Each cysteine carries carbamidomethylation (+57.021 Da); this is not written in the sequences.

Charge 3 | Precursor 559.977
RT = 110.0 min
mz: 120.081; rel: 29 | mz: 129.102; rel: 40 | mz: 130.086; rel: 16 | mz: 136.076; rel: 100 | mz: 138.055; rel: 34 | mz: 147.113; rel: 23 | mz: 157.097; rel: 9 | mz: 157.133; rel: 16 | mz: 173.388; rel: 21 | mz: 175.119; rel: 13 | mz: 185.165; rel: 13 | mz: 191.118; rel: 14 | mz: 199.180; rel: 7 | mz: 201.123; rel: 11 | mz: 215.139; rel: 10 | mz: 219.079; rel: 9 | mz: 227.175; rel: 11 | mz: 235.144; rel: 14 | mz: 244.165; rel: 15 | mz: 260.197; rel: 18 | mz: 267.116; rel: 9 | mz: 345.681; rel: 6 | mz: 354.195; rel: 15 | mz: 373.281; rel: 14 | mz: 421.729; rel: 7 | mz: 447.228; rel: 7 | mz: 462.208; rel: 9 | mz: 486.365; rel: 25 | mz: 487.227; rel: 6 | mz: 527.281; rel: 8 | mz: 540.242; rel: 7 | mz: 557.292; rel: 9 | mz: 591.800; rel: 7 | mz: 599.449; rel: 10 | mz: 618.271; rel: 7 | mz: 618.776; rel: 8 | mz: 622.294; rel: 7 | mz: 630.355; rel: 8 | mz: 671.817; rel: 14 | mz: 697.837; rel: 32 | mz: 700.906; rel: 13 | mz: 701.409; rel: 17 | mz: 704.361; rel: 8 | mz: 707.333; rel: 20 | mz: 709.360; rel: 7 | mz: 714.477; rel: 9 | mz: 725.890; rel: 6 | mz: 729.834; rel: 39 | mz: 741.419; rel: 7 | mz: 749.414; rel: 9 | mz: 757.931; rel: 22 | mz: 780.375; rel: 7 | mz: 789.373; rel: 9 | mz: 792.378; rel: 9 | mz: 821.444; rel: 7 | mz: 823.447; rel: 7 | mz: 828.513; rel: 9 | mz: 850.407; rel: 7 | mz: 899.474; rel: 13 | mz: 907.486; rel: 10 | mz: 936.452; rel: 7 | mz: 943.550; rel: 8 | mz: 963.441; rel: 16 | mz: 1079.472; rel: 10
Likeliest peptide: YNSRTLDNDILLIK (high)
Modifications: none
Molecular formula: C74H124N20O24
Theoretical neutral mass: 1676.9097 Da
Backbone bonds with an ion: 11 of 13
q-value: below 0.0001
Measured neutral mass: 1676.909 Da
Order not fixed by the main ion series: S3-T5
Fragment annotation: y1 147.113 | y2 260.197 | y3 373.281 | y4 486.365 | y5 599.449 | y6 714.477 | y7 828.513 | y8 943.550 | y12++ 700.906 | y13++ 757.931 | b5 622.294 | b7 850.407 | b9 1079.472 | b9++ 540.242 | y1-H2O 129.102 | y1-NH3 130.086 | y13-NH3++ 749.414 | imm Y 136.076 | y12++ iso1 701.409

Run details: Conditions of this sample: organism: human gut microbiota; material: fecal microbes (stool). Protease for the digest: trypsin. Instrument: Orbitrap Fusion, HCD.